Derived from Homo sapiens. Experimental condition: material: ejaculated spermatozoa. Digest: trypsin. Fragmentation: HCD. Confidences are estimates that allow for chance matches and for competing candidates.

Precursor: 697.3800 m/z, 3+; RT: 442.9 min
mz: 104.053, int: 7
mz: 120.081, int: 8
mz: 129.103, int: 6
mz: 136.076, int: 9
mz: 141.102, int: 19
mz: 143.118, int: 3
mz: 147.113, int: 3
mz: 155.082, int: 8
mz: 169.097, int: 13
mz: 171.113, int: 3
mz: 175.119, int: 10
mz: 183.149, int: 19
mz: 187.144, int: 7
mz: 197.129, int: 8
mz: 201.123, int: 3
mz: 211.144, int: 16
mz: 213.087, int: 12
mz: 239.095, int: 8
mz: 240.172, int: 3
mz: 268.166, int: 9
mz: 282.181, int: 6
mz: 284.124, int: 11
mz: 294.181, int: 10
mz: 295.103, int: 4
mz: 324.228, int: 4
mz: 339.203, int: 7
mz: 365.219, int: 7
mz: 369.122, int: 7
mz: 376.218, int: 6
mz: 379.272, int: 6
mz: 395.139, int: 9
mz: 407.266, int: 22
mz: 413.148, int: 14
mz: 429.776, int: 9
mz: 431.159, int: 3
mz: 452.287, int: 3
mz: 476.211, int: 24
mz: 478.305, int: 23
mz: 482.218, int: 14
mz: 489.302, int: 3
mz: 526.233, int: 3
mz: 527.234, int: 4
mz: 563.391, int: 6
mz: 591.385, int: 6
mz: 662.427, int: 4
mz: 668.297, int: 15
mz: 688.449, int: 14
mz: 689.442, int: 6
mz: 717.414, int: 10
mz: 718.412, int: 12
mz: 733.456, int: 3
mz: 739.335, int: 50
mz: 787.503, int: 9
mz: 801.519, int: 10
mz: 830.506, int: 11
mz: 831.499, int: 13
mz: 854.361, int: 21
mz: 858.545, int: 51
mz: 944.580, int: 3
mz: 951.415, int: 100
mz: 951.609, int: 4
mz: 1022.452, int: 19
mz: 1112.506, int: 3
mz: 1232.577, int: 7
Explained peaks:
175.119: y1
482.218: y3
668.297: y4
739.335: y5
854.361: y6
951.415: y7
476.211: y7^2+
1022.452: y8
169.097: b2
365.219: b4
478.305: b5
801.519: b8
858.545: b9
141.102: a2
143.118: LG-CO internal
155.082: GP internal
171.113: LG internal
183.149: LP-CO internal
197.129: PV internal
211.144: LP internal
213.087: PD internal
268.166: LGP internal
282.181: PLA internal
284.124: APD internal
294.181: PPV internal
324.228: LPL internal
339.203: GPLA internal
407.266: PPVL internal
591.385: PLLGPL internal
120.081: imm. F
Interpretation: APPVLPLLGPLAPDAWFC(+57.02)R
Estimated probability: 0.99
Modified residues: carbamidomethylation on C18
Formula: C100H152N24O23S
Calculated mass: 2089.1183 Da
Precursor error: -0.1 ppm
Explained intensity: 70%
Bonds covered: 12 of 18
Protein's organism: Homo sapiens
Observed mass: 2089.118 Da